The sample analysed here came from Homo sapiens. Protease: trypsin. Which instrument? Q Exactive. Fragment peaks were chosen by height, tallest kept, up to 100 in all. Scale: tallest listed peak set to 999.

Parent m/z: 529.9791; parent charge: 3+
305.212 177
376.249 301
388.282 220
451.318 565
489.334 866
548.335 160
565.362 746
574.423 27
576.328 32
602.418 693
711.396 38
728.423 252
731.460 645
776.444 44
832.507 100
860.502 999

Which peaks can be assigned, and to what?
451.318 [y1], 565.362 [y2], 728.423 [y3], 376.249 [b1], 489.334 [b2], 602.418 [b3], 731.460 [b4], 860.502 [b5], 548.335 [y2-17], 711.396 [y3-17], 574.423 [a3], 832.507 [a5], 305.212 [intact tag]

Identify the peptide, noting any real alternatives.
(tmtpro)-ALLEEYNK(tmtpro)
Conf.: very high, 99%

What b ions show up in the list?
b1, b2, b3, b4 and b5.